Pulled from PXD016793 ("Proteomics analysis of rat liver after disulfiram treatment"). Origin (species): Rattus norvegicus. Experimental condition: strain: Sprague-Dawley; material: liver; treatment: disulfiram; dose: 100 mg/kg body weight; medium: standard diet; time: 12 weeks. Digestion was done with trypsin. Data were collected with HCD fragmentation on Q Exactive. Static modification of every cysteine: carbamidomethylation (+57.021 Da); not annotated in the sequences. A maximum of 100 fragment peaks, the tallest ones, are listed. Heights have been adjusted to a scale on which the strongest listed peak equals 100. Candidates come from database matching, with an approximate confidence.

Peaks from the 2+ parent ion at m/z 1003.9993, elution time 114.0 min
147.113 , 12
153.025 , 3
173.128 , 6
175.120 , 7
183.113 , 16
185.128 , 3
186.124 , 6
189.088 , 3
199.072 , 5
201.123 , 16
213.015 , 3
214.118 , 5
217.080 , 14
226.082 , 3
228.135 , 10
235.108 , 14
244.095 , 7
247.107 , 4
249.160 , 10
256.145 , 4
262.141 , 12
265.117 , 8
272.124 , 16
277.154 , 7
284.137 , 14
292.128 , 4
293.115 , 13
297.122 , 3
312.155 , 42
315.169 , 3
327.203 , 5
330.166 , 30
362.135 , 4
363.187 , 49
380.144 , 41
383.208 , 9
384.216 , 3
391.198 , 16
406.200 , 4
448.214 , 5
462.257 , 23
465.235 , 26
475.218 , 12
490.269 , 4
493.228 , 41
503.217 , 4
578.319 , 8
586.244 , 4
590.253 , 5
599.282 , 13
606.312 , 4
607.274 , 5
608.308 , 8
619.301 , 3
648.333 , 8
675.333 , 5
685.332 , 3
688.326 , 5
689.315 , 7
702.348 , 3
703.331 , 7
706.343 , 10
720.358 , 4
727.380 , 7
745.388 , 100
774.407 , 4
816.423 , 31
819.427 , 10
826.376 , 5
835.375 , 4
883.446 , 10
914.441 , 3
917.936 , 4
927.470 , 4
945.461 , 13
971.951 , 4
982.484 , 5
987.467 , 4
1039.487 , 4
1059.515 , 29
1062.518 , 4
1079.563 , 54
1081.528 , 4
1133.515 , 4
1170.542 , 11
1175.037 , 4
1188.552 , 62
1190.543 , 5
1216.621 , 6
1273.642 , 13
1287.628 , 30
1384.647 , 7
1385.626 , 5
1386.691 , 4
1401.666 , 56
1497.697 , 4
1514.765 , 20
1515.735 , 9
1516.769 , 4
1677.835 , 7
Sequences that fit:
1. ISEYINVENEAPWVTDK [fairly high]
PTMs: none; Formula: C90H135N21O31; Monoisotopic mass: 2005.9633 Da; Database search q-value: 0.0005; Order taken from the database: I1-S2
Matched peaks: 147.113 (y1) | 173.128 (a2) | 183.113 (b2-H2O) | 186.124 (internal NV-CO) | 189.088 (internal SE-CO) | 199.072 (internal SE-H2O) | 201.123 (b2) | 214.118 (internal NV) | 217.080 (internal SE) | 226.082 (internal EN-H2O) | 228.135 (internal IN) | 244.095 (internal EN) | 249.160 (internal YI-CO) | 256.145 (internal PW-CO) | 262.141 (y2) | 265.117 (internal EY-CO) | 277.154 (internal YI) | 284.137 (internal PW) | 293.115 (internal EY) | 312.155 (b3-H2O) | 327.203 (internal INV) | 330.166 (b3) | 362.135 (internal SEY-H2O) | 363.187 (y3) | 380.144 (internal SEY) | 383.208 (internal PWV) | 391.198 (internal YIN) | 406.200 (internal EYI) | 462.257 (y4) | 465.235 (a4) | 475.218 (b4-H2O) | 490.269 (internal YINV) | 493.228 (b4) | 578.319 (a5) | 599.282 (internal PWVTD) | 606.312 (b5) | 648.333 (y5) | 702.348 (b6-H2O) | 703.331 (b6-NH3) | 720.358 (b6) | 727.380 (y6-H2O) | 745.388 (y6) | 816.423 (y7) | 819.427 (b7) | 927.470 (y8-H2O) | 945.461 (y8) | 1059.515 (y9) | 1062.518 (b9) | 1170.542 (y10-H2O) | 1188.552 (y10) | 1287.628 (y11) | 1384.647 (y12-NH3) | 1401.666 (y12) | 1497.697 (y13-NH3) | 1514.765 (y13) | 1677.835 (y14)